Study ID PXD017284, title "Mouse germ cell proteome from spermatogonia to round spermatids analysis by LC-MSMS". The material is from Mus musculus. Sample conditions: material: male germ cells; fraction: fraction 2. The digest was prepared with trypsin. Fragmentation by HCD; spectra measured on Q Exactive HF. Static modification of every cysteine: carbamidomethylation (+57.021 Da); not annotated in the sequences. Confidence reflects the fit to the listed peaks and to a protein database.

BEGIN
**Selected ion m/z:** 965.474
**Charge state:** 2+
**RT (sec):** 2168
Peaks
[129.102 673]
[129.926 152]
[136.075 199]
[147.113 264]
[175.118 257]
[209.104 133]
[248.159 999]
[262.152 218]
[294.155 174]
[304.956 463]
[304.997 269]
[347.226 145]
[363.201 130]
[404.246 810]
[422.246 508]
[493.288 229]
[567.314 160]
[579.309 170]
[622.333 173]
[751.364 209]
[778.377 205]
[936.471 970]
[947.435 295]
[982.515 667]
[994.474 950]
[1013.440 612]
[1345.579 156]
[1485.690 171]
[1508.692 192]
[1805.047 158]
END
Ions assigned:
y(1)	147.113
y(2)	248.159
y(3)	347.226
y(4)	404.246
y(5)	567.314
y(9)	936.471
y(14)	1508.692
b(4)	422.246
b(5)	493.288
b(6)	622.333
b(7)	751.364
b(9)	994.474
y(1)-H2O	129.102
HA internal	209.104
GVH internal	294.155
imm Y	136.075
Best candidate: KGVHAEEGWPNSAYGVTK - 0.99
Modified residues: none
Formula: C86H128N24O27
Calculated monoisotopic mass: 1928.9381 Da
Share of listed intensity explained: 63%
Backbone bonds with an ion: 10 of 17
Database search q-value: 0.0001
Residues the ladder does not order: K1-H4, G8-W9, P10-A13